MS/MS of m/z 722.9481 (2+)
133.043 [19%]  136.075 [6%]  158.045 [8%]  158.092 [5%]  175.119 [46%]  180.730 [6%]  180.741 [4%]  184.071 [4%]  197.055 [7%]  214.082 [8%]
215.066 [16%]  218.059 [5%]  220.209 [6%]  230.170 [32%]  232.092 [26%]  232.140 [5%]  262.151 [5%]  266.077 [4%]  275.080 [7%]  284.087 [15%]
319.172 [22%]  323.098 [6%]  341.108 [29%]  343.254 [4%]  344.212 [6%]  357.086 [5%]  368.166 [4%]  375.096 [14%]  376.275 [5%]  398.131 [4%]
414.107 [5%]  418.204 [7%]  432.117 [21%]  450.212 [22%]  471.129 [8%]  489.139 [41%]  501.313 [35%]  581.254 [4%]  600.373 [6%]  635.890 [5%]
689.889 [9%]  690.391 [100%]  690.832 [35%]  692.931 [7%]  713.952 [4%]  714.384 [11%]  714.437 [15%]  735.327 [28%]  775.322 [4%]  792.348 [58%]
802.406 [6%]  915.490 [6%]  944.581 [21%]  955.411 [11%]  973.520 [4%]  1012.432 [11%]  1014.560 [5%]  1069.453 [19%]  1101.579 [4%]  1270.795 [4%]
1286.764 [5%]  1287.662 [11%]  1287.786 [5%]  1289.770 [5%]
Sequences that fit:
1) (+229.16)-IK(+229.16)EDAALAR, strong, 95%
Mods: a TMT 6/10/11-plex tag on the N-terminus and a TMT 6/10/11-plex tag on K2
Theoretical neutral mass: 1443.8815 Da
Backbone bonds with an ion: 4 of 8
Protein: Riboflavin biosynthesis protein (DQK91_03185, A0A6M4XED9)
Taxon: Oceanidesulfovibrio marinus
Annotated peaks: 175.12 (y1) | 501.31 (y5) | 343.25 (b1) | 944.58 (b4) | 600.37 (b7++) | 635.89 (b8++) | 158.09 (y1-NH3) | 714.44 (parent-NH3++) | 230.17 (cleaved tag)
Likely interfering peptide: (+229.16)-NQC(+57.02)GLIVAGQR [z=2] - 802.41 (b5) | 915.49 (b6) | 973.52 (y9) | 1014.56 (b7) | 1101.58 (y10)

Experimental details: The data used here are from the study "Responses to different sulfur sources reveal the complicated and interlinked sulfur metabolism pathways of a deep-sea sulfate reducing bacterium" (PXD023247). Sample from Oceanidesulfovibrio marinus. Experimental condition: run type: fraction series; strain: CS1; material: cells. Proteolytic enzyme: trypsin. Instrument: Q Exactive Plus (fragmentation by HCD).